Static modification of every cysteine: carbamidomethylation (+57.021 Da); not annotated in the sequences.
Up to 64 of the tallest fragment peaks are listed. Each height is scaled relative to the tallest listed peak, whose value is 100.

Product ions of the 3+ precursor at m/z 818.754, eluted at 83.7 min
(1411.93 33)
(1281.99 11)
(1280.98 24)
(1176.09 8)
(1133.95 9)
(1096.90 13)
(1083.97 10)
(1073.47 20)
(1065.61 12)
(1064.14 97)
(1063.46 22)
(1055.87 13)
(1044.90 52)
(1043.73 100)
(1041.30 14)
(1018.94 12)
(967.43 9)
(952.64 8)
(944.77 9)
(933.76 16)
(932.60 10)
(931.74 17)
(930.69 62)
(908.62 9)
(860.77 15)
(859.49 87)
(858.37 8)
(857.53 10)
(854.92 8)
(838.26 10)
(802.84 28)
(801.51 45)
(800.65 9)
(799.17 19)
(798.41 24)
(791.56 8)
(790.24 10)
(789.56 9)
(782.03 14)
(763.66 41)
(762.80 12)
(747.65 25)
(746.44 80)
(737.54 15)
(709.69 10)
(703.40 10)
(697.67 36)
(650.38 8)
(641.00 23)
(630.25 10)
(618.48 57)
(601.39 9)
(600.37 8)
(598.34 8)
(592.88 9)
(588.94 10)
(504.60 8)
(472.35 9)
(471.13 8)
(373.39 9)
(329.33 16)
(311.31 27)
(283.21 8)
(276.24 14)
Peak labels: 276.24 [y2], 504.60 [y4], 618.48 [y5], 746.44 [y6], 859.49 [y7], 930.69 [y8], 1043.73 [y9], 857.53 [y15++], 709.69 [y19+++], 329.33 [b3], 798.41 [b8], 1411.93 [b13], 600.37 [y5-H2O], 601.39 [y5-NH3], 311.31 [b3-H2O], 1065.61 [b10-H2O], 641.00 [b12-H2O++], 697.67 [b13-H2O++], 789.56 [b15-H2O++], 931.74 [y8 isotope], 1044.90 [y9 isotope]
Best hit: (+43.01)-ATLPEADGERQSILAIQNEVEK [0.75]
Neutral mass: 2453.240 Da

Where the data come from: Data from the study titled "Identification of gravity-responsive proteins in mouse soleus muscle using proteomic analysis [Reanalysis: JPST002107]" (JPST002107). Sample organism: Mus musculus. The peptides result from digestion with trypsin. Tandem mass spectra were obtained on LTQ Orbitrap Elite by means of CID fragmentation. Fragment masses are of low resolution, good to about 0.5 m/z.